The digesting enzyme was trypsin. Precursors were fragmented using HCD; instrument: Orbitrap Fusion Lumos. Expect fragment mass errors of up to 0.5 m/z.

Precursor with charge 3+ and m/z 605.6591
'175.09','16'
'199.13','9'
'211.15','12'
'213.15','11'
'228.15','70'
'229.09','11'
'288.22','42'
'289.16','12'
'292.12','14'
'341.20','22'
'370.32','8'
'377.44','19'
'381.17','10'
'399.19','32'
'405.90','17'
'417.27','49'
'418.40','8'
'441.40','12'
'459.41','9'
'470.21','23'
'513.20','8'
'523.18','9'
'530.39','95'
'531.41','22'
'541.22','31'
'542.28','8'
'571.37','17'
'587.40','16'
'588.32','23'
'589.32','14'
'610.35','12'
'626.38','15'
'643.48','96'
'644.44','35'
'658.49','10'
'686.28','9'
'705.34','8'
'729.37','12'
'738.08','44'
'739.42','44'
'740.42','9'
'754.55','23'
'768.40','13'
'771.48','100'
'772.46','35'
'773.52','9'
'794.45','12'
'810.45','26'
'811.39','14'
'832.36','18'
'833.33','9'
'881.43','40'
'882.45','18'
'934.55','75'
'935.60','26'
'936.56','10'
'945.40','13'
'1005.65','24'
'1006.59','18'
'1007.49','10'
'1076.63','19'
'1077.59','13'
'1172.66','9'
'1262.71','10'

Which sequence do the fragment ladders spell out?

Since the precursor at m/z 605.6591 has charge 3+, its neutral mass is 1813.955 Da.

y fragments, read from the C-terminus, starting with one water and one proton (19.018):
y1 175.09: +156.07 = R
y2 288.22: +113.13 = L/I
y3 417.27: +129.05 = E
y4 530.39: +113.12 = L/I
y5 643.48: +113.09 = L/I
y6 771.48: +128.00 = K/Q
y7 934.55: +163.07 = Y
y8 1005.65: +71.10 = A
y9 1076.63: +70.98 = A
y ion 1262.71: +186.08 = possibly W, or A + D, or E + G, or S + V (order not shown)
MH+ minus the last y ion: 552.25 = an unresolved gap

b ladder from the N-terminus, baseline proton = 1.007:
b2 228.15: +227.14 = possibly A + R, or K/Q + V, or L/I + N (order not shown)
b3 341.20: +113.05 = L/I
b ion 610.35: +269.15 = possibly L/I + R (order not shown)
b ion 739.42: +129.07 = E
b ion 810.45: +71.03 = A
b ion 881.43: +70.98 = A
b ion 1172.66: +291.23 = possibly K/Q + Y (order not shown)

The complement of y 1262.71 lies 212.06 from b 341.20: possibly D + P, or L/I + V (order not shown)
The complement of y 1262.71 lies 57.09 from b 610.35: G

Sequence with mass gaps: <gap 227.14>L<gap 212.06>GEAAY(K/Q)LLELR. Each L may be isoleucine.

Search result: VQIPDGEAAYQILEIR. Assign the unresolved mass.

227.14: VQ, 227.127 by calculation
212.06: PD, 212.080 by calculation
The peptide's calculated mass is 1813.957 Da.

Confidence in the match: 0.99
Fragment assignments: 175.09 is y1; 211.15 is b2-NH3; 228.15 is b2; 288.22 is y2; 341.20 is b3; 405.90 is b8++; 417.27 is y3; 418.40 is y3 isotope; 441.40 is b9++; 530.39 is y4; 531.41 is y4 isotope; 610.35 is b6; 626.38 is y5-NH3; 643.48 is y5; 644.44 is y5 isotope; 738.08 is y13++; 739.42 is b7; 740.42 is b7 isotope; 771.48 is y6; 772.46 is y6 isotope; 794.45 is y14++; 810.45 is b8; 811.39 is b8 isotope; 881.43 is b9; 882.45 is b9 isotope; 934.55 is y7; 935.60 is y7 isotope; 1005.65 is y8; 1006.59 is y8 isotope; 1076.63 is y9; 1077.59 is y9 isotope; 1172.66 is b11; 1262.71 is y11